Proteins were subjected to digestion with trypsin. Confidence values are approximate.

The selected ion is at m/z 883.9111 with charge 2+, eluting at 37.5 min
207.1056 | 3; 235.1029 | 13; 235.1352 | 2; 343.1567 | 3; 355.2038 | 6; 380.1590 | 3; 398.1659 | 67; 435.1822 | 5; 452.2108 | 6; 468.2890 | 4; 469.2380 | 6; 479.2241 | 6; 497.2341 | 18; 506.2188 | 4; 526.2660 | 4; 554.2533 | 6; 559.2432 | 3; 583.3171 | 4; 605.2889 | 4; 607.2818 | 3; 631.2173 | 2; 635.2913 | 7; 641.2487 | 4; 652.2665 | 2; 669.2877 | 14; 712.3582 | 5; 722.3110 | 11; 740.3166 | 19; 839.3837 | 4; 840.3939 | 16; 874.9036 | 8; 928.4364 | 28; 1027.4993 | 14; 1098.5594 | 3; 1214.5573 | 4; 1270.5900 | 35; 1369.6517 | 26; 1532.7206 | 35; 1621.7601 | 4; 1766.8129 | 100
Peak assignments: 355.2038 y3+ +HAK; 468.2890 y4+ +I; 583.3171 y5+ +D; 712.3582 y6+ +E; 928.4364 y8+ +SE; 1027.4993 y9+ +V; 1098.5594 y10+ +A; 607.2818 y11++ +D; 1270.5900 y12+ +G; 1369.6517 y13+ +V; 1532.7206 y14+ +Y; 840.3939 y15++ +F; 235.1029 b2+ +SF; 398.1659 b3+ +Y; 497.2341 b4+ +V; 554.2533 b5+ +G; 669.2877 b6+ +D; 740.3166 b7+ +A; 839.3837 b8+ +V; 380.1590 b3-H2O+; 479.2241 b4-H2O+; 722.3110 b7-H2O+; 469.2380 a4+; 526.2660 a5+; 874.9036 p-H2O++; 1766.8129 p+; 343.1567 internal-VGDA; 435.1822 internal-YVGD
First choice: SFYVGDAVSEEDIHAK
Confidence in the match: secure
Modifications: none; Formula: C78H115N19O28; Precursor error: -4.7 ppm; Explained intensity: 91%; Backbone bonds with an ion: 12 of 15; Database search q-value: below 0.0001; Residues whose order the peaks leave open: S9-E10, H14-K16